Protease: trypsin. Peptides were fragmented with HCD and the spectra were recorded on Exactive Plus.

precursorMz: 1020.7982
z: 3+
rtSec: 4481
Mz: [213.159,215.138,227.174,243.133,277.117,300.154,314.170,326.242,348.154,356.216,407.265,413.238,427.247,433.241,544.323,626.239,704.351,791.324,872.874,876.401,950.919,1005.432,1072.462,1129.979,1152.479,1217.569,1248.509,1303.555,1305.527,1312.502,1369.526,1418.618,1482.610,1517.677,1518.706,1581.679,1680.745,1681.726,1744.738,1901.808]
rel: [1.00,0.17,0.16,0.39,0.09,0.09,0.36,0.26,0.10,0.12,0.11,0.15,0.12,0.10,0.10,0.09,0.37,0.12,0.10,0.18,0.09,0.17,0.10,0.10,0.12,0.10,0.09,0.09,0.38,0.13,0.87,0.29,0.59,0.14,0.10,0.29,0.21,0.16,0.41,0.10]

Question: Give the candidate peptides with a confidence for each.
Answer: VLLEAFEDGADGVYVLGC(cam)M(ox)EGDC(cam)HFLK (secure)

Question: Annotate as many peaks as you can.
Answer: 213.159 = b2+, 215.138 = internal LE-CO, 227.174 = internal LL, 243.133 = internal LE, 277.117 = internal FE, 314.170 = internal LEA, 326.242 = b3+, 348.154 = internal EAF, 356.216 = internal LLE, 407.265 = y3+, 433.241 = internal YVLG, 544.323 = y4+, 704.351 = y5+, 872.874 = y14++, 876.401 = y7+, 950.919 = y16++, 1005.432 = y8+, 1072.462 = y19++, 1129.979 = y20++, 1152.479 = y9+, 1217.569 = b12+, 1248.509 = y10-CH4SO+, 1303.555 = y23++, 1305.527 = y11-CH4SO+, 1312.502 = y10+, 1369.526 = y11+, 1418.618 = y12-CH4SO+, 1482.610 = y12+, 1517.677 = y13-CH4SO+, 1581.679 = y13+, 1680.745 = y14-CH4SO+, 1744.738 = y14+